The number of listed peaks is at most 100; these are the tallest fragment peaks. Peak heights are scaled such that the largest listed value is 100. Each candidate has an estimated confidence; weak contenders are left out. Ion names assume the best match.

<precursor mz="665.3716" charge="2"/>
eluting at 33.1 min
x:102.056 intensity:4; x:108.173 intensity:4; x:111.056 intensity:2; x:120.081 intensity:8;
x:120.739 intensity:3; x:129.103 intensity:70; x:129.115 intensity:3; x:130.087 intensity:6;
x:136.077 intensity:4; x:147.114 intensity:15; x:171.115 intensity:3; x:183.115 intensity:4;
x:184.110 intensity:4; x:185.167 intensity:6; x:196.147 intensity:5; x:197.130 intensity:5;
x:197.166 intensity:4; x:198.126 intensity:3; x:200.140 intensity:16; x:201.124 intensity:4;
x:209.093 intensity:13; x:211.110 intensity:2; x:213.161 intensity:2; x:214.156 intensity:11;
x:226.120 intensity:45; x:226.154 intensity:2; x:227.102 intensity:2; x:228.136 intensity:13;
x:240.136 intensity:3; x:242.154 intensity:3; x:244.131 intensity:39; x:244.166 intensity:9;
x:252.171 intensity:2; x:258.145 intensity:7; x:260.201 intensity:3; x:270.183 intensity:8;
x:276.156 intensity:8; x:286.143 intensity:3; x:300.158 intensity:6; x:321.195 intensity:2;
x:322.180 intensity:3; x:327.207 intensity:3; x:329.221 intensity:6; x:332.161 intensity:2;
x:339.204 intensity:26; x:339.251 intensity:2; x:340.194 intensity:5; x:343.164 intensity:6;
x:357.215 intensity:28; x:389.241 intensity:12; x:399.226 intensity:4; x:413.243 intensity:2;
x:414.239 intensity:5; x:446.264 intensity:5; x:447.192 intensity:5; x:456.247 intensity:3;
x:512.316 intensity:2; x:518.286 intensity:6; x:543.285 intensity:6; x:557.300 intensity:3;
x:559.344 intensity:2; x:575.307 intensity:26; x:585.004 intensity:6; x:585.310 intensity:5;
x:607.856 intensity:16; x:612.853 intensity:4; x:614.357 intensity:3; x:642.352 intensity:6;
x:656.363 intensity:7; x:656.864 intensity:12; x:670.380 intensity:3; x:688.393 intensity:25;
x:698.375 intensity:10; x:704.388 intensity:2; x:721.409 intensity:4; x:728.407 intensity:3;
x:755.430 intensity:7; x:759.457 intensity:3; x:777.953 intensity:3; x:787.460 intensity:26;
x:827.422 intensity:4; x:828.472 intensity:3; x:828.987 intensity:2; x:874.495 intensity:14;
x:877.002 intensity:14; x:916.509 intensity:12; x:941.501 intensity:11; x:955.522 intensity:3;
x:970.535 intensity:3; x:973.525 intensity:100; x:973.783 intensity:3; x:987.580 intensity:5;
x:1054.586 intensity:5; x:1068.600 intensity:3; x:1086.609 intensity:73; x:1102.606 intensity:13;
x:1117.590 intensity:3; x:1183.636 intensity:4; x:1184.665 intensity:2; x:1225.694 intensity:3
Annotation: y1+ at 147.114; y2+ at 276.156; y3+ at 389.241; y4+ at 518.286; y5+ at 575.307; y6+ at 688.393; y7+ at 787.460; y8+ at 916.509; y9+ at 973.525; y10+ at 1086.609; y11++ at 607.856; b2+ at 244.131; b3+ at 357.215; b4+ at 414.239; b5+ at 543.285; b6+ at 642.352; b7+ at 755.430; b9+ at 941.501; b10+ at 1054.586; b11+ at 1183.636; y1-H2O+ at 129.103; y1-NH3+ at 130.087; y2-H2O+ at 258.145; y5-H2O+ at 557.300; y6-H2O+ at 670.380; y9-H2O+ at 955.522; y10-H2O+ at 1068.600; b2-H2O+ at 226.120; b2-NH3+ at 227.102; b3-H2O+ at 339.204; b3-NH3+ at 340.194; a3+ at 329.221; a6+ at 614.357; precursor-H2O++ at 656.363; precursor-NH3++ at 656.864; int. LG at 171.115; int. VL-CO at 185.167; int. VL at 213.161; int. VLG at 270.183; int. GEV at 286.143; int. LGE at 300.158; int. LGEV at 399.226; int. LGEL at 413.243; immonium E at 102.056
Sequence: DKLGEVLGELEK
Est. probability: 0.99
Lower-ranked matches: none
Mods: none
Explained intensity: 71%
Bond coverage: 11 of 11
Protein: Polyhydroxyalkanoate synthesis regulator (C3Y92_15095, A0A4V0YR41)
Protein positions: 19-30
Residues the ladder does not order: none

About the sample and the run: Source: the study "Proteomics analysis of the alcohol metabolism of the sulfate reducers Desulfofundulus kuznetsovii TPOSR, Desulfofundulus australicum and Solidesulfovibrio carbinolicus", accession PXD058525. Experimental condition: material: cells; genotype: wild type; treatment: electron donor: methanol; dose: 20 mM; medium: sulfate basal medium with cobalt and vitamin B12; time: mid-exponential phase. Proteins were subjected to digestion with trypsin. Instrument: Orbitrap Exploris 480, HCD.